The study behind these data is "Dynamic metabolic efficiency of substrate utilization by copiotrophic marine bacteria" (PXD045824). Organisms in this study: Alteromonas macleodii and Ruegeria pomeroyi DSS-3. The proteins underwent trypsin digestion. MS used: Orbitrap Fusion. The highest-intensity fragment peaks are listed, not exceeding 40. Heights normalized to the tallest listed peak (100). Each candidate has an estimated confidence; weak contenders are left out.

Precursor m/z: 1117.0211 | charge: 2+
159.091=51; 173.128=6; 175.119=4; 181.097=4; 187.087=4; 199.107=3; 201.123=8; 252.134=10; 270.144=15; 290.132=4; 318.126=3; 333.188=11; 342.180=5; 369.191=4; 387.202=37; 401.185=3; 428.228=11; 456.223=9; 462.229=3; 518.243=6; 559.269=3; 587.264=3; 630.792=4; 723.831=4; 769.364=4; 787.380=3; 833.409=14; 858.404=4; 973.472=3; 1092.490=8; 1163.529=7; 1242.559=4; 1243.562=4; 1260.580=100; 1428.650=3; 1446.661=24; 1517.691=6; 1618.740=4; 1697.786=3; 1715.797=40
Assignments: 175.119: y1; 333.188: y3; 462.229: y4; 833.409: y8; 1092.490: y11; 1163.529: y12; 1260.580: y13; 630.792: y13^2+; 1446.661: y14; 723.831: y14^2+; 1517.691: y15; 1618.740: y16; 1715.797: y17; 858.404: y17^2+; 201.123: b2; 387.202: b3; 518.243: b4; 787.380: b7; 1242.559: y13-H2O; 1243.562: y13-NH3; 1428.650: y14-H2O; 1697.786: y17-H2O; 369.191: b3-H2O; 769.364: b7-H2O; 173.128: a2; 181.097: int. PT-H2O; 199.107: int. PT; 252.134: int. PTA-H2O; 270.144: int. PTA; 290.132: int. WM-CO; 318.126: int. WM; 401.185: int. MPTA; 456.223: int. PTAW; 159.091: W immonium
Shortlist:
#1 SIWMPTAWPAGSDNASVEGTR (prob. 99%)
Molecular formula: C97H145N27O32S; Matched intensity: 93%